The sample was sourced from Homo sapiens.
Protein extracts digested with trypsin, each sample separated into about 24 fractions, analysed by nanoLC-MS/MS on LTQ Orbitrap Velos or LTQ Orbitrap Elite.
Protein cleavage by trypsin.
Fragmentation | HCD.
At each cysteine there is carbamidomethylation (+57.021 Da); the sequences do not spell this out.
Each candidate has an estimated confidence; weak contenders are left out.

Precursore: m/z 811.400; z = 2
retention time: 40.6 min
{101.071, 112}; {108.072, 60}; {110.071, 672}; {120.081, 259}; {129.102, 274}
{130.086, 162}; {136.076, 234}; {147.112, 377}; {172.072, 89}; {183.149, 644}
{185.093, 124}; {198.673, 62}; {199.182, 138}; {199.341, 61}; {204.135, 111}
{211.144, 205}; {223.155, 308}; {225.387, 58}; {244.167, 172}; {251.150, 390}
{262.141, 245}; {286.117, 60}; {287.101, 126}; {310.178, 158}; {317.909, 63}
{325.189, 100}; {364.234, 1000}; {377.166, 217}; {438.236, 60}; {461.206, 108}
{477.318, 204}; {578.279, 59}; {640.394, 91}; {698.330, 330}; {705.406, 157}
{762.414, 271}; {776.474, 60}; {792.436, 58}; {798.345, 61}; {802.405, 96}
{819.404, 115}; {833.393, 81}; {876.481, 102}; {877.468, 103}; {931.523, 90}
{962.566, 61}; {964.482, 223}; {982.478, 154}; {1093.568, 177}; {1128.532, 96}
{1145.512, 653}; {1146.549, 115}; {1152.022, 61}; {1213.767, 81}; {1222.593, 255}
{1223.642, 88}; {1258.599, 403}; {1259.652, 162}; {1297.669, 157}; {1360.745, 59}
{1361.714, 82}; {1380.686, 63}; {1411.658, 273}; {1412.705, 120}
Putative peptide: PLNGFESN(deam)GPGLQYK (confident)
Mods: deamidation on N8; Formula: C73H108N18O24; Monoisotopic mass: 1620.7784 Da; Bonds covered: 8 of 14; Protein: Neuronal cell adhesion molecule (NRCAM, Q92823); Protein positions: 769-783; Organism: Homo sapiens; Observed mass: 1620.785 Da
Peak labels:
101.071	imm Q
120.081	imm F
129.102	y1-H2O
130.086	y1-NH3
136.076	imm Y
147.112	y1
183.149	a2
211.144	b2
310.178	y2
325.189	b3
438.236	y3
705.406	y6
762.414	y7
802.405	precursor-H2O++
964.482	y9
1222.593	y11-H2O
1411.658	y13